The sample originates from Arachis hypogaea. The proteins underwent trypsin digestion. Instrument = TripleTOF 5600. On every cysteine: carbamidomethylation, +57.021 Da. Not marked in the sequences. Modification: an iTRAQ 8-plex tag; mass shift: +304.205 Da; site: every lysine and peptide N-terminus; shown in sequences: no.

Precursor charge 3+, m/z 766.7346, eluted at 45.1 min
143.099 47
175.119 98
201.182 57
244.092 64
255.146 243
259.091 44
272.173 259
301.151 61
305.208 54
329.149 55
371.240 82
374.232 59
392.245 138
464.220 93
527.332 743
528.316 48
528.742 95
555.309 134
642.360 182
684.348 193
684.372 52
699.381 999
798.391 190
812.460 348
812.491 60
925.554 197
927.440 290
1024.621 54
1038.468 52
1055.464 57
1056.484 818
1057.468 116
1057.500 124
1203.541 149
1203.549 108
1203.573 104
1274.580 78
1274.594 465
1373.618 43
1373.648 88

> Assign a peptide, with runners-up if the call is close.
SYENEEFAVLLGN[Deamidated]GVVPR, confident, 98%

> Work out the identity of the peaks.
175.12: y1+
272.17: y2+
371.24: y3+
527.33: y5+
642.36: y6+
699.38: y7+
812.46: y8+
925.55: y9+
1024.62: y10+
392.25: b1+
555.31: b2+
684.35: b3+
798.39: b4+
927.44: b5+
1056.48: b6+
1203.55: b7+
1274.58: b8+
1373.65: b9+
255.15: y2-NH3+
1038.47: b6-H2O+
244.09: int. EN
259.09: int. EE
329.15: int. GN[Deamidated]GV

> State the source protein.
Semialdehyde dehydrogenase NAD-binding domain-containing protein (Ahy_A10g049498, A0A445B796), residues 331 to 348; number of other genes with the same peptide: 1.